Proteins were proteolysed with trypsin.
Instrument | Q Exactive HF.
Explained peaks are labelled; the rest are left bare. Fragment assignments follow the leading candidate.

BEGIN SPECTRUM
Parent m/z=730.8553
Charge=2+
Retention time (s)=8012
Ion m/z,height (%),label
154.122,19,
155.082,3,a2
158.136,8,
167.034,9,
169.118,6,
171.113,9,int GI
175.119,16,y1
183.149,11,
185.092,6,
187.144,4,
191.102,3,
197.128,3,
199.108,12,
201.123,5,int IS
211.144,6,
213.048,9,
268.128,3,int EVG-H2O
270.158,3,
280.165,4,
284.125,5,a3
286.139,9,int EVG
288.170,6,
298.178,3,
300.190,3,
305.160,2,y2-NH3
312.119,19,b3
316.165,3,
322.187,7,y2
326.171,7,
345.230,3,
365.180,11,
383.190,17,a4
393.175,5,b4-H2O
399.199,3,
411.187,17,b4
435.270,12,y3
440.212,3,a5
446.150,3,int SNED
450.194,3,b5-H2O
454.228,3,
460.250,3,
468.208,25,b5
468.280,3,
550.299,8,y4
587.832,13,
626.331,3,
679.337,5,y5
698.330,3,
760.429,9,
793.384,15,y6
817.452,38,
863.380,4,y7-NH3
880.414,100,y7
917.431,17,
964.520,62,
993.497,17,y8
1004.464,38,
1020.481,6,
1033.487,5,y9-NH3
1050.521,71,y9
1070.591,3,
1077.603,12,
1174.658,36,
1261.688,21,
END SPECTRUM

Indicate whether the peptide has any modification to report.
Yes, the peptide is modified: cyclisation to pyroglutamate on the N-terminus.

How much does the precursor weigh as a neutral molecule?
1459.696 Da, found by subtracting 1.00728 from the m/z and multiplying the difference by 2.

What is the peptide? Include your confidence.
[-17.0265]-QAEVGISNEDIFR (confidence 0.99)

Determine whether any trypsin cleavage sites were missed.
No site was missed.

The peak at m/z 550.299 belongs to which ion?
The peak at m/z 550.299 is y4: the last 4 residues (DIFR), charge 1+.

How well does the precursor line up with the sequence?
Calculation gives m/z 730.8544, hence an error of +1.2 ppm.

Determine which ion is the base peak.
m/z 880.414: y7, the last 7 residues (SNEDIFR), charge 1+.